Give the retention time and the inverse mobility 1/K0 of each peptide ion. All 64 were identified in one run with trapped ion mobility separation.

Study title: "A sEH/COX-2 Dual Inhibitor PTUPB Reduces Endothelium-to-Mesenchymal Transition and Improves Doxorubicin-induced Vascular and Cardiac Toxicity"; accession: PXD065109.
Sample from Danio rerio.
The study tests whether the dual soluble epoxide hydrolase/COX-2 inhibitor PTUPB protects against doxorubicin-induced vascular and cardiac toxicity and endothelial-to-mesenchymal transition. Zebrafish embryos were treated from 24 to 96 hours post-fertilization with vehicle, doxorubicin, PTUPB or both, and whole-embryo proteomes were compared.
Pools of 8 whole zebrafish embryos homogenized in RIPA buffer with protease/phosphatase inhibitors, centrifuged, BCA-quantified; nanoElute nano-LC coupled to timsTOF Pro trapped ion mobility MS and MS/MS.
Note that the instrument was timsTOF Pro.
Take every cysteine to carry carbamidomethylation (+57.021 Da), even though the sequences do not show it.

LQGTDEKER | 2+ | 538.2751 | 14.6 min | 0.834
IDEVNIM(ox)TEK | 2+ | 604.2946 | 51.9 min | 0.890
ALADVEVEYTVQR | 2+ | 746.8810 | 61.4 min | 0.976
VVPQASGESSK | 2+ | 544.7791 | 18.4 min | 0.823
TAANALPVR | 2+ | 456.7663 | 53.3 min | 0.764
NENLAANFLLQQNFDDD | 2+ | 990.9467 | 62.3 min | 1.124
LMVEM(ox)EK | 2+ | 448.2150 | 23.5 min | 0.761
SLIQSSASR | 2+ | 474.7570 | 23.4 min | 0.776
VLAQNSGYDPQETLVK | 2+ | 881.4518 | 57.3 min | 1.058
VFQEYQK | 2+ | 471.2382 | 23.2 min | 0.789
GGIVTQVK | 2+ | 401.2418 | 24.6 min | 0.738
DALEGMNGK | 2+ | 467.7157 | 23.9 min | 0.769
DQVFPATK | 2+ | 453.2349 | 52.1 min | 0.756
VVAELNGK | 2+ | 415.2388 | 23.1 min | 0.726
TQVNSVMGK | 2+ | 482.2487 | 23.1 min | 0.787
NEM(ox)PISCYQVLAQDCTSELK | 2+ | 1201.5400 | 60.2 min | 1.228
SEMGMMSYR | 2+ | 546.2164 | 60.9 min | 0.845
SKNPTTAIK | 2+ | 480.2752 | 18.7 min | 0.781
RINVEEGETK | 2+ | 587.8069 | 20.7 min | 0.877
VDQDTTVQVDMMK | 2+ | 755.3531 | 54.0 min | 0.992
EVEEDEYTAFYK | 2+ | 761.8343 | 57.8 min | 0.983
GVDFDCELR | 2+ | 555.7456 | 61.0 min | 0.848
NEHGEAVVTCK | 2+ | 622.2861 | 18.8 min | 0.882
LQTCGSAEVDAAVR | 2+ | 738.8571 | 51.9 min | 0.980
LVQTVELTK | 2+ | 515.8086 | 57.8 min | 0.819
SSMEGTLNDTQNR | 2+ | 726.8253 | 49.5 min | 0.944
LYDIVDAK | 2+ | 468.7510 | 61.9 min | 0.817
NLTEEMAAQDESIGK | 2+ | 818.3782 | 55.3 min | 1.011
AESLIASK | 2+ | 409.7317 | 24.4 min | 0.736
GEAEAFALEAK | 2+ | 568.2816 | 61.8 min | 0.864
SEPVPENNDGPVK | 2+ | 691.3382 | 49.4 min | 0.899
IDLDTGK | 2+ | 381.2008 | 24.3 min | 0.706
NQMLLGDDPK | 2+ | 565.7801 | 53.5 min | 0.869
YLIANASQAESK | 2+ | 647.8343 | 53.9 min | 0.931
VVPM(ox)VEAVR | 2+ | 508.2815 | 54.8 min | 0.824
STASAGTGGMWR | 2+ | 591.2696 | 56.3 min | 0.847
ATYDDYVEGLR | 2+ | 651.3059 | 59.5 min | 0.915
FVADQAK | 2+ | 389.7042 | 19.7 min | 0.720
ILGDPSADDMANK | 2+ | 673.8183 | 53.1 min | 0.918
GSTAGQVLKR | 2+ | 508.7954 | 20.5 min | 0.844
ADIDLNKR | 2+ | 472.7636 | 22.5 min | 0.790
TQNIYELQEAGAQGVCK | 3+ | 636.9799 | 53.4 min | 0.896
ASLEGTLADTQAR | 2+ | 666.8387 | 54.5 min | 0.924
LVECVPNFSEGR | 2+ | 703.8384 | 61.0 min | 0.945
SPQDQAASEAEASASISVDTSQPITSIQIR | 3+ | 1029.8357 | 61.6 min | 1.194
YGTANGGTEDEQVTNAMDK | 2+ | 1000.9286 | 49.5 min | 1.131
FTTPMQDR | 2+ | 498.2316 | 54.5 min | 0.803
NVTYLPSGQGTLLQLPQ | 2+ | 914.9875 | 61.2 min | 1.097
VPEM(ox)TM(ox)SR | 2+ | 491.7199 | 16.3 min | 0.788
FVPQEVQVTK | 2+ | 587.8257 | 54.2 min | 0.855
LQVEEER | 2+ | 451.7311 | 22.0 min | 0.773
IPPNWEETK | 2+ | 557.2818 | 55.6 min | 0.830
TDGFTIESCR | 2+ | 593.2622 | 54.1 min | 0.863
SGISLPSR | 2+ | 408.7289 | 55.6 min | 0.734
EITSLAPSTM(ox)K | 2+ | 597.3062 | 52.7 min | 0.875
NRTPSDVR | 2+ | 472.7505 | 15.6 min | 0.780
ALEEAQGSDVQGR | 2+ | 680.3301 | 49.4 min | 0.929
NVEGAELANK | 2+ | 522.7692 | 23.0 min | 0.809
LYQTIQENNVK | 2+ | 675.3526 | 52.3 min | 0.935
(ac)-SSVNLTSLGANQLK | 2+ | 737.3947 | 51.1 min | 1.038
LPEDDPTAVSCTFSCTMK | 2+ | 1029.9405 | 60.6 min | 1.133
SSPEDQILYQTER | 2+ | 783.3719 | 54.7 min | 0.974
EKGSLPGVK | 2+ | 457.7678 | 22.3 min | 0.769
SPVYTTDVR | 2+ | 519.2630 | 52.0 min | 0.843